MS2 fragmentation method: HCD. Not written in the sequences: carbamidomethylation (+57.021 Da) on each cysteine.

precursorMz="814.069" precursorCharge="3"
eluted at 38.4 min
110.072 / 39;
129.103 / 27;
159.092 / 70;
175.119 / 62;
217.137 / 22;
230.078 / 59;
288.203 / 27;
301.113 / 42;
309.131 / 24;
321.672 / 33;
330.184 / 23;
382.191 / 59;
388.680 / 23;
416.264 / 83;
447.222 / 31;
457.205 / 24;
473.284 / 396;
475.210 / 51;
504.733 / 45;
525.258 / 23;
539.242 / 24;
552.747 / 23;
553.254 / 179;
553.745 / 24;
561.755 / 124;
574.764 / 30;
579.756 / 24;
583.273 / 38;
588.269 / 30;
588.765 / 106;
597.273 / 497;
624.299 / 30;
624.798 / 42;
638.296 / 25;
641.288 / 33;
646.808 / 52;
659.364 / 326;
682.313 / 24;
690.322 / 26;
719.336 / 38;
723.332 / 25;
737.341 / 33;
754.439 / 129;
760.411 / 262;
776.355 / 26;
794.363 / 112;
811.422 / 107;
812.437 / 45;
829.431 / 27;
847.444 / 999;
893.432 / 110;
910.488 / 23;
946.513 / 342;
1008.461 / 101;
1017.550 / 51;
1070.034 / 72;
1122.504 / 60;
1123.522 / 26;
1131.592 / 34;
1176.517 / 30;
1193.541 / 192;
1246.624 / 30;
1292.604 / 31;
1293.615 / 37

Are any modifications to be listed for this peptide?
Yes, the peptide carries oxidation on M3.

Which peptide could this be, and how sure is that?
ERM(ox)IHGNPSGVDNAVSTWGGALR (prob. 0.90)

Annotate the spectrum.
110.072  Imm-H
159.092  Imm-W
175.119  y1
230.078  DN internal
288.203  y2
301.113  DNA internal
309.131  HGN internal
321.672  y6-NH3²⁺
330.184  y6²⁺
416.264  y4
473.284  y5
659.364  y6
723.332  b6-NH3
760.411  y7
829.431  y8-H2O
847.444  y8
946.513  y9
1017.550  y10
1131.592  y11
1246.624  y12

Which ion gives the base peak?
Identity of m/z 847.444: y8 - the last 8 residues (STWGGALR), charge 1+.